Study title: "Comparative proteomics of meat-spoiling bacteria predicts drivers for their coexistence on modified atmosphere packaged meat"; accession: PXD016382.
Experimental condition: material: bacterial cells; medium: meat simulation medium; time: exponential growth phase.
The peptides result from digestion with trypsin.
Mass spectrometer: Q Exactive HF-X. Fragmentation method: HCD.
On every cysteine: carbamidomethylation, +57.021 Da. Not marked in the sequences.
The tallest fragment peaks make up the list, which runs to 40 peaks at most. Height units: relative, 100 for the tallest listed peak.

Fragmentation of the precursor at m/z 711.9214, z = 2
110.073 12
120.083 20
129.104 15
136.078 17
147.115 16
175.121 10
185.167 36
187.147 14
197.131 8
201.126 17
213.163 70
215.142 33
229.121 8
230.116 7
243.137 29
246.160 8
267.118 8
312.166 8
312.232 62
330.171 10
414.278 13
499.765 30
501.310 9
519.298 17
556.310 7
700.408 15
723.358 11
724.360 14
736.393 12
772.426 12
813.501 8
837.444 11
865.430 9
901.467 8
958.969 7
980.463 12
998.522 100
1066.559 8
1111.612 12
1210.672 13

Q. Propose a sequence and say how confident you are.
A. VIVLPEGQAMLPR 0.99

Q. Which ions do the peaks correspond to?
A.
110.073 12 ?
120.083 20 ?
129.104 15 ?
136.078 17 ?
147.115 16 ?
175.121 10 y1
185.167 36 a2
187.147 14 ?
197.131 8 ?
201.126 17 ?
213.163 70 b2
215.142 33 ?
229.121 8 ?
230.116 7 ?
243.137 29 ?
246.160 8 ?
267.118 8 ?
312.166 8 ?
312.232 62 b3
330.171 10 ?
414.278 13 ?
499.765 30 y9^2+
501.310 9 ?
519.298 17 ?
556.310 7 y10^2+
700.408 15 ?
723.358 11 ?
724.360 14 ?
736.393 12 ?
772.426 12 y7
813.501 8 ?
837.444 11 ?
865.430 9 ?
901.467 8 y8
958.969 7 ?
980.463 12 ?
998.522 100 y9
1066.559 8 ?
1111.612 12 y10
1210.672 13 y11

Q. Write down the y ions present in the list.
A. y1, y7, y8, y9, y10 and y11.

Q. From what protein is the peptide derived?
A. ParM/StbA family protein (MX635_02520, A0AAW8R697, Carnobacterium divergens), residues 151 to 163; it is shared, with other genes numbering 2.

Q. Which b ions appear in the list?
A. b2 and b3.